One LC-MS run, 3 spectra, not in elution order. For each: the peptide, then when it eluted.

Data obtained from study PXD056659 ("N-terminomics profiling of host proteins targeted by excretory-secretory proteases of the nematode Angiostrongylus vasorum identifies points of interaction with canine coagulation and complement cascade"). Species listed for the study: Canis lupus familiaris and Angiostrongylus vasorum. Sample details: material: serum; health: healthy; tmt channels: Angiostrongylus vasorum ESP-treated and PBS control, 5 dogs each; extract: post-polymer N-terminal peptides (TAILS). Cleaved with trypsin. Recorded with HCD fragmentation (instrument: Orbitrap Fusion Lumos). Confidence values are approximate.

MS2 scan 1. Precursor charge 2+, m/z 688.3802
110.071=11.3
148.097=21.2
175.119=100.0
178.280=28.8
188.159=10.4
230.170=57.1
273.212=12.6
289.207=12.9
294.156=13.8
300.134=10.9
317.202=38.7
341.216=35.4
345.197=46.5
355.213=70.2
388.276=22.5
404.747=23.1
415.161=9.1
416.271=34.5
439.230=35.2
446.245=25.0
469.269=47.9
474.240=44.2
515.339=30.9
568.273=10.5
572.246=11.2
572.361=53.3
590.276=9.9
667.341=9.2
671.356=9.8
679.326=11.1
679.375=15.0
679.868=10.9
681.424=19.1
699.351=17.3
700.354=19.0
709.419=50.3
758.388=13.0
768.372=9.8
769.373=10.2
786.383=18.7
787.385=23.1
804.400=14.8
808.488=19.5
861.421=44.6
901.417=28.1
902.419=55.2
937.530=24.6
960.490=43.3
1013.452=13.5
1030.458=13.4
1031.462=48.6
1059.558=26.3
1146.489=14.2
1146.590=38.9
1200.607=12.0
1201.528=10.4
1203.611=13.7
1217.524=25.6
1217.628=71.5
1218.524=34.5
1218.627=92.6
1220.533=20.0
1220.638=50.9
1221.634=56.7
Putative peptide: (tmt)-SVVGHVEYTR
Conf.: 99%
Alternative assignments: none in contention
Fragment annotation: immonium H at 110.071; y1 at 175.119; intact tag at 230.170; a1 at 289.207; int VGH at 294.156; b1 at 317.202; b5^2 at 355.213; a2 at 388.276; b6^2 at 404.747; b2 at 416.271; y3 at 439.230; b7^2 at 469.269; b3 at 515.339; y4 at 568.273; b4 at 572.361; y5 at 667.341; precursor-H2O^2 at 679.375; precursor-NH3^2 at 679.868; a5 at 681.424; b5 at 709.419; y6-H2O at 786.383; y6 at 804.400; b6 at 808.488; y7 at 861.421; b7 at 937.530; y8 at 960.490; y9 at 1059.558
RT: 42.3 min

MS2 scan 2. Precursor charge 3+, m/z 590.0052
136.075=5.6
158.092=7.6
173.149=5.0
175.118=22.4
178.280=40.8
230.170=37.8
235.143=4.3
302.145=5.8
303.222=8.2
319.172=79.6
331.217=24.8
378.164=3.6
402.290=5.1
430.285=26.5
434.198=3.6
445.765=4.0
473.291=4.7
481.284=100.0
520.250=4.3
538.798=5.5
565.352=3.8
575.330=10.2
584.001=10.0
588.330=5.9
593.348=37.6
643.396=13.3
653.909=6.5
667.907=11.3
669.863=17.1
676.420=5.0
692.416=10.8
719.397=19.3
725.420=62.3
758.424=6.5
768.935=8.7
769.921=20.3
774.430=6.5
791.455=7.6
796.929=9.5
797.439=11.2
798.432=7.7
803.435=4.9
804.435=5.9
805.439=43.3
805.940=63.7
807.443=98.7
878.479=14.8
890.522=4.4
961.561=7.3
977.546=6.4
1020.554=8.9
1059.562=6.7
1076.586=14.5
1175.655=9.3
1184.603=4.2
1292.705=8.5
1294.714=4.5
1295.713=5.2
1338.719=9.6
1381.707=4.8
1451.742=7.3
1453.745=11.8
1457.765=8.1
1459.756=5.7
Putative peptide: (tmt)-TVYVDAVK(tmt)DSGR
Conf.: 99%
Alternative assignments: none in contention
Fragment annotation: immonium Y at 136.075; y1-NH3 at 158.092; y1 at 175.118; intact tag at 230.170; y3-NH3 at 302.145; a1 at 303.222; y3 at 319.172; b1 at 331.217; int YVD at 378.164; a2 at 402.290; b2 at 430.285; y4 at 434.198; y6^2 at 445.765; int K(tmt)D at 473.291; y7^2 at 481.284; y8^2 at 538.798; a3 at 565.352; precursor-H2O^3 at 584.001; y9^2 at 588.330; b3 at 593.348; int DAVK(tmt) at 643.396; b8^2 at 667.907; y10^2 at 669.863; b4 at 692.416; y11^2 at 719.397; b9^2 at 725.420; b10^2 at 768.935; y5-NH3 at 774.430; y5 at 791.455; b11^2 at 797.439; b5 at 807.443; b6 at 878.479; y6 at 890.522; y7 at 961.561; b7 at 977.546; y8-NH3 at 1059.562; y8 at 1076.586; y9 at 1175.655; y10 at 1338.719
RT: 59.4 min

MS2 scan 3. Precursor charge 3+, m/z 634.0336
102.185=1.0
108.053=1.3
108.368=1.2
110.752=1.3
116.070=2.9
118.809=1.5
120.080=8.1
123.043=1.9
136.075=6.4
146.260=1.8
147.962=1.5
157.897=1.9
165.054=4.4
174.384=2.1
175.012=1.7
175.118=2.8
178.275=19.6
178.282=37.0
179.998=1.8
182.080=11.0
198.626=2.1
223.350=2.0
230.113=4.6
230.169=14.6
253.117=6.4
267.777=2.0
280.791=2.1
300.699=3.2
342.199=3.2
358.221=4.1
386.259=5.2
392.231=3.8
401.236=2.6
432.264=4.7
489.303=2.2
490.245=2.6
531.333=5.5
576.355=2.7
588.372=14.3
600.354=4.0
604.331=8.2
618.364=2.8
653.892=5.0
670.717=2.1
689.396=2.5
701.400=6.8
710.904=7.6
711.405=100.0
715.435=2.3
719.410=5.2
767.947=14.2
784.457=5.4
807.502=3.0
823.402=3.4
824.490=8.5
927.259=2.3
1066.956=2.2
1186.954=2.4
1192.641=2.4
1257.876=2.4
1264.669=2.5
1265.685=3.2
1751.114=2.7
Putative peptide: (tmt)-TTVSTVK(tmt)MDILAY
Conf.: 99%
Alternative assignments: none in contention
Fragment annotation: immonium Y at 136.075; y1 at 182.080; intact tag at 230.169; y2 at 253.117; int DIL at 342.199; b2 at 432.264; int K(tmt)M at 489.303; b3 at 531.333; b7^2 at 588.372; b4-H2O at 600.354; int K(tmt)MD at 604.331; b4 at 618.364; b8^2 at 653.892; b5-H2O at 701.400; b9^2 at 711.405; b5 at 719.410; b10^2 at 767.947; b11^2 at 824.490
RT: 102.4 min